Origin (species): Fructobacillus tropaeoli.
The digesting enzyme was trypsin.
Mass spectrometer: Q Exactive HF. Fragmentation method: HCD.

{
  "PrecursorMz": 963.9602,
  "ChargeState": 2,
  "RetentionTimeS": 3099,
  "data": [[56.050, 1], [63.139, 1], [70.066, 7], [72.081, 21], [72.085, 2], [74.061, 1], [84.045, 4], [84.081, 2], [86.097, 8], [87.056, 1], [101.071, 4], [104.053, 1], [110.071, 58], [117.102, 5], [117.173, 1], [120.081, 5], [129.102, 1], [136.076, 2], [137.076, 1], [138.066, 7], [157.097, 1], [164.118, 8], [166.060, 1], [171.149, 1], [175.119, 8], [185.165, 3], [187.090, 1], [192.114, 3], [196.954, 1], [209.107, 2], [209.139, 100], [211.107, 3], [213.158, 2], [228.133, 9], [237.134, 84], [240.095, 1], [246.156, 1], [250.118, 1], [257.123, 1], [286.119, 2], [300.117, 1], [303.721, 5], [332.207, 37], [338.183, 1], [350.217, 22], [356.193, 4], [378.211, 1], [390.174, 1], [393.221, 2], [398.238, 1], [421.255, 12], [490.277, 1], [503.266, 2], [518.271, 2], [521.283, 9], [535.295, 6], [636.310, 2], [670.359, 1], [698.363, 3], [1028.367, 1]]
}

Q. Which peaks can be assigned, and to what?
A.
| m/z | ion |
|---|---|
| 175.119 | y1 +R |
| 246.156 | y2 +A |
| 393.221 | y3 +F |
| 521.283 | y4 +Q |
| 636.310 | y5 +D |
| 237.134 | b2 +HV |
| 350.217 | b3 +I |
| 421.255 | b4 +A |
| 535.295 | b5 +N |
| 698.363 | b6 +Y |
| 332.207 | b3-H2O |
| 518.271 | b5-NH3 |
| 209.139 | a2 |
| 185.165 | int VI-CO |
| 213.158 | int VI |
| 398.238 | int VIAN |
| 70.066 | imm(P) |
| 72.081 | imm(V) |
| 84.045 | imm(E-H2O) |
| 86.097 | imm(L/I) |
| 87.056 | imm(N) |
| 101.071 | imm(Q) |
| 110.071 | imm(H) |
| 120.081 | imm(F) |
| 136.076 | imm(Y) |

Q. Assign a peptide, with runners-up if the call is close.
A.
1) HVIANYGPYEFDQFAR	0.99

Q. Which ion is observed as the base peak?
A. Assignment for m/z 209.139: a2, i.e. the first 2 residues (HV), charge 1+, minus CO.

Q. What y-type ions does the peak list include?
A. y1, y2, y3, y4 and y5.

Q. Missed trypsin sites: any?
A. None were missed.